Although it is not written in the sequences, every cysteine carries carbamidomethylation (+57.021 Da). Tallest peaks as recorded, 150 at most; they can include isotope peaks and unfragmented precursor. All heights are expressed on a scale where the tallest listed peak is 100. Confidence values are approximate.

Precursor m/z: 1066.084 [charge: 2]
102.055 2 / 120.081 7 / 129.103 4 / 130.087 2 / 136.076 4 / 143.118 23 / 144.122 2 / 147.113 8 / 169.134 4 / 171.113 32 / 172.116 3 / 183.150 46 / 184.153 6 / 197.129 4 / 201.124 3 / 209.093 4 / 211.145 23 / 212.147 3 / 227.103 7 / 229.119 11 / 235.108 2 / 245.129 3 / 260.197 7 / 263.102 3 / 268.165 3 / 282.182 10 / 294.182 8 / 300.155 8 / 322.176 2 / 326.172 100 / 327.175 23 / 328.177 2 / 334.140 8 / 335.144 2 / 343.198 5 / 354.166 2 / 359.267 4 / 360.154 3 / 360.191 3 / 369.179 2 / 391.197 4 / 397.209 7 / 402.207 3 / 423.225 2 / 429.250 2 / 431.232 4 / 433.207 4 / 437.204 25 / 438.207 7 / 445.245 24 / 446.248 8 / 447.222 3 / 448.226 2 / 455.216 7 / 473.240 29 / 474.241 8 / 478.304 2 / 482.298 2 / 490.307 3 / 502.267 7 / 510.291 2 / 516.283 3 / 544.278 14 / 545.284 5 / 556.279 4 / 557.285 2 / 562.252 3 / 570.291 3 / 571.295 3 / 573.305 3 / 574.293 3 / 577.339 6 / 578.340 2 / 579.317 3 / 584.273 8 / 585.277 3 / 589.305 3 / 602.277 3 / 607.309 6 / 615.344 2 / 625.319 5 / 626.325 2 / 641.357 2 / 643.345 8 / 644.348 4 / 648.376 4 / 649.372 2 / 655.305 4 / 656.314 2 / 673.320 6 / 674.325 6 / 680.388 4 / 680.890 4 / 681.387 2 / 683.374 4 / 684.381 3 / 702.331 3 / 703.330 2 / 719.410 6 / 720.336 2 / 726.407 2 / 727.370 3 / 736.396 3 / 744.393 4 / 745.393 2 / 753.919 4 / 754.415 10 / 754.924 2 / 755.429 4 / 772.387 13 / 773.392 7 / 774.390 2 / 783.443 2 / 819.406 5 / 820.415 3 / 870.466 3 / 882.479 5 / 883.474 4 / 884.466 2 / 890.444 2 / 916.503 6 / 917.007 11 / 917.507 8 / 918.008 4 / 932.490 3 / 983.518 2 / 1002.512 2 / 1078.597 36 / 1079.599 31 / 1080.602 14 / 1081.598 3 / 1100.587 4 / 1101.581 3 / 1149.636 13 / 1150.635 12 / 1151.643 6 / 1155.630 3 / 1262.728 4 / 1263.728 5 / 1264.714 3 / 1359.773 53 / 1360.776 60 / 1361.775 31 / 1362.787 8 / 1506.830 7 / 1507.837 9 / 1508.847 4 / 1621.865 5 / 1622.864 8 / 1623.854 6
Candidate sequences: {"AVEPIDFPIAPVYAASMVLK": "almost certain"}
Modifications: none
Chemical formula: C101H159N21O27S
Intensity explained: 66%
Species: Homo sapiens
Precursor neutral mass: 2130.153 Da
Order taken from the database: A1-V2, P11-V12
Annotation:
147.113	y1+
260.197	y2+
359.267	y3+
490.307	y4+
577.339	y5+
648.376	y6+
719.410	y7+
882.479	y8+
1078.597	y10+
1149.636	y11+
1262.728	y12+
1359.773	y13+
680.388	y13++
1506.830	y14+
753.919	y14++
1621.865	y15+
916.503	y17++
171.113	b2+
300.155	b3+
397.209	b4+
510.291	b5+
625.319	b6+
772.387	b7+
129.103	y1-H2O+
130.087	y1-NH3+
607.309	b6-H2O+
143.118	a2+
482.298	a5+
744.393	a7+
268.165	internal APV
282.182	internal PIA
326.172	internal VEP
360.154	internal DFP
360.191	internal PVY
429.250	internal FPIA
431.232	internal APVY
455.216	internal EPID
473.240	internal PIDF
478.304	internal PIAPV
502.267	internal PVYAA
570.291	internal PIDFP
683.374	internal PIDFPI
102.055	imm E
120.081	imm F
136.076	imm Y
144.122	a2+ iso1
172.116	b2+ iso1
327.175	internal VEP iso1
328.177	internal VEP iso2
474.241	internal PIDF iso1
578.340	y5+ iso1
626.325	b6+ iso1
680.890	y13++ iso1
681.387	y13++ iso2
684.381	internal PIDFPI iso1
745.393	a7+ iso1
773.392	b7+ iso1
774.390	b7+ iso2
883.474	y8+ iso1
917.007	y17++ iso1
917.507	y17++ iso2
918.008	y17++ iso3
1079.599	y10+ iso1
1080.602	y10+ iso2
1081.598	y10+ iso3
1150.635	y11+ iso1
1151.643	y11+ iso2
1263.728	y12+ iso1
1360.776	y13+ iso1
1361.775	y13+ iso2
1362.787	y13+ iso3
1507.837	y14+ iso1
1508.847	y14+ iso2
1622.864	y15+ iso1
1623.854	y15+ iso2

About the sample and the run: Taxon: Homo sapiens. The sample: method: Q Exactive, LC-MS/MS. Fragmentation was carried out by HCD.